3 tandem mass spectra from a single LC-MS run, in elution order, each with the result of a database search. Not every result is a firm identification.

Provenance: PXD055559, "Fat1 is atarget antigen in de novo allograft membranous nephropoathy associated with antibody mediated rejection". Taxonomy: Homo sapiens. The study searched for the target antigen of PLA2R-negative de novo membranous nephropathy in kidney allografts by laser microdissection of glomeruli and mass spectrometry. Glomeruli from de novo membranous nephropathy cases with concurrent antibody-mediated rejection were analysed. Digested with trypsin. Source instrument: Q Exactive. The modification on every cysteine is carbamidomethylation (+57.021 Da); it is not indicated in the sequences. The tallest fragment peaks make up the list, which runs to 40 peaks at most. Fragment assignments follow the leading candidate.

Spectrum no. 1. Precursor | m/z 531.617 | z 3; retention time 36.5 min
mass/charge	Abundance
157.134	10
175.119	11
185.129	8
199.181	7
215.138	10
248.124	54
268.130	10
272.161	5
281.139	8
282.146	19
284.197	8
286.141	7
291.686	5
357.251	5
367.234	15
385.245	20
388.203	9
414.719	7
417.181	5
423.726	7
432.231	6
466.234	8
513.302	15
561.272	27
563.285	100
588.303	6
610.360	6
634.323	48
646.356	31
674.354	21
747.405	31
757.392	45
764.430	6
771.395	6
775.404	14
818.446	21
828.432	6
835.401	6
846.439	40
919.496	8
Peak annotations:
y4 466.234
y5 563.285
y5²⁺ 282.146
y6 634.323
y7 747.405
y8 818.446
y9 919.496
b3 432.231
b4 561.272
b4²⁺ 281.139
b5 674.354
b6 775.404
b6²⁺ 388.203
b7 846.439
b7²⁺ 423.726
b5-CH4SO 610.360
b6-H2O 757.392
b7-H2O 828.432
b7-H2O²⁺ 414.719
a5 646.356
int. AL-CO 157.134
int. AL 185.129
int. IT 215.138
int. PST-H2O 268.130
int. PST 286.141
int. PSTM 417.181
First choice: M(ox)QK(me2)EITALAPSTMK (confidence 0.85)

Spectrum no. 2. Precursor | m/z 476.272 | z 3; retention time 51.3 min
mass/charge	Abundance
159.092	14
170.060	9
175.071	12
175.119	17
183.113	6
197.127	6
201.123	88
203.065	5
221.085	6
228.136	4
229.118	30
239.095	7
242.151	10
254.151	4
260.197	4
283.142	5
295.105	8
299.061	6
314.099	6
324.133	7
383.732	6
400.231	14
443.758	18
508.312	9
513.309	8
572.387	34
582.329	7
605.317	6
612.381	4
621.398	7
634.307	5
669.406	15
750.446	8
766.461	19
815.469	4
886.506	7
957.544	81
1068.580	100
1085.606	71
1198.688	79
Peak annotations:
y1 175.119
y4 572.387
y6 815.469
y7 886.506
y7²⁺ 443.758
y8 957.544
y9 1085.606
y10 1198.688
y10³⁺ 400.231
b2 229.118
y5-H2O 669.406
y9-NH3 1068.580
a2 201.123
int. LQ 242.151
First choice: DLLQAAQDK(me2)LQR (confidence 0.85)

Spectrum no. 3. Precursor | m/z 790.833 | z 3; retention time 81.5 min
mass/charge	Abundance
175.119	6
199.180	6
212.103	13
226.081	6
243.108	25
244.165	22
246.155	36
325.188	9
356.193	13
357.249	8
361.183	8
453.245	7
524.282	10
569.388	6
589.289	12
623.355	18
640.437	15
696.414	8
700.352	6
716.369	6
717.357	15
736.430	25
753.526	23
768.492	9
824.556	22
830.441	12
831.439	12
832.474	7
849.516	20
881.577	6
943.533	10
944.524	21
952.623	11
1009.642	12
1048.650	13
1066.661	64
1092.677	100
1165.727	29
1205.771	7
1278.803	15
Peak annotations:
y2 244.165
y3 357.249
y7 768.492
y8 881.577
y10 1092.677
y11 1205.771
b6 640.437
b7 753.526
b8 824.556
b9 952.623
b10 1009.642
b11 1066.661
b12 1165.727
b13 1278.803
b11-H2O 1048.650
a2 199.180
int. PN 212.103
int. QGG 243.108
int. LPN 325.188
int. NIQ 356.193
int. PNIQ 453.245
int. PNIQA 524.282
First choice: LLGK(me2)VTIAQGGVLPNIQAVLLPK (confidence 0.80)